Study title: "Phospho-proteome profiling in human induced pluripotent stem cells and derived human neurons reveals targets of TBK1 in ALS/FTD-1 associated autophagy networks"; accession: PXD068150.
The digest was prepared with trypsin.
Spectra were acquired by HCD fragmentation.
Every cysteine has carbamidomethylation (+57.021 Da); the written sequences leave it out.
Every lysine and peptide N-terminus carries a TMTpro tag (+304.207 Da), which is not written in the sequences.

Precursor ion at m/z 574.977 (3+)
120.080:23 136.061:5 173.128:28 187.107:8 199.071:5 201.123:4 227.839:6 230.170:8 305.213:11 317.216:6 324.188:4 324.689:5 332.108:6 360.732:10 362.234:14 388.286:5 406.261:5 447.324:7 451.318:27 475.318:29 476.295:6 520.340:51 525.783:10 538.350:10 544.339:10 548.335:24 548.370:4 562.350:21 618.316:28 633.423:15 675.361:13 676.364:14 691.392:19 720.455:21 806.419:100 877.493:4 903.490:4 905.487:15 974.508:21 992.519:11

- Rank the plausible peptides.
  GLSEDVSIS(ph)K, 99%

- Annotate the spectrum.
  173.13 = internal-LS-CO, 187.11 = internal-VS, 201.12 = internal-LS, 305.21 = tag ion, 317.22 = y3-H3PO4++, 332.11 = internal-SED, 360.73 = y4-H3PO4++, 362.23 = b1, 447.32 = a2, 451.32 = y1, 475.32 = b2, 520.34 = y2-H3PO4, 544.34 = b3-H2O, 562.35 = b3, 618.32 = y2, 633.42 = y3-H3PO4, 691.39 = b4, 720.46 = y4-H3PO4, 806.42 = b5, 877.49 = a6, 905.49 = b6, 974.51 = b7-H2O, 992.52 = b7

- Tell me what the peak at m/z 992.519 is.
  Ion: b7. m/z: 992.519. Corresponds to the first 7 residues (GLSEDVS), charge 1+.

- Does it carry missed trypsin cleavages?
  None.

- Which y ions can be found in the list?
  y1 and y2.

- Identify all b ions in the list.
  b1, b2, b3, b4, b5, b6 and b7.